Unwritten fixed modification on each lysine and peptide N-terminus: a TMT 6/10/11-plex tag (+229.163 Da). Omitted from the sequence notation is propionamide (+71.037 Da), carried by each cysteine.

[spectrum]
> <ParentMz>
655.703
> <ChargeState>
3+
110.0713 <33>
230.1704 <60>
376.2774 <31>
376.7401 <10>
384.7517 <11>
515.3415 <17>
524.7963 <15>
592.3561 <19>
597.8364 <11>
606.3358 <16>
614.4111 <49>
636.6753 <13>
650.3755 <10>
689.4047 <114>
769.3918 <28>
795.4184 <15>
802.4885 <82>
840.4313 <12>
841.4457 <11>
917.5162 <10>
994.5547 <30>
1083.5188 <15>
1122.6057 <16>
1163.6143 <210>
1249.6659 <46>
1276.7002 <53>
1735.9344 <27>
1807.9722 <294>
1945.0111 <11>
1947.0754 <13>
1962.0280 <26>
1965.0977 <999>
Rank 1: SACKEDIPSEK
Match confidence: secure
Modified residues: only the fixed ones | Formula: C76[13C]12H148N17[15N]3O27S | Cleavages seen: 5 of 10 | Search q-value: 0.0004 | Neutral mass: 1964.087 Da
Fragment annotation: 376.2774 is y1 | 592.3561 is y3 | 689.4047 is y4 | 802.4885 is y5 | 917.5162 is y6 | 524.7963 is b5 2+ | 1163.6143 is b6 | 1276.7002 is b7 | 795.4184 is b10 2+ | 1965.0977 is p | 230.1704 is tag ion

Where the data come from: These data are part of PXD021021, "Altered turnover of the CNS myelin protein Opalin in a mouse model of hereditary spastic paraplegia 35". The sample comes from Mus musculus. Sample conditions: material: brain myelin; mixed conditions: wild type and FA2H knockout at 6, 13 and 17 months. The enzyme used for digestion was trypsin. Mass spectrometer: LTQ Orbitrap Velos. Fragments with a clear isotope pattern were recalculated as singly charged ions.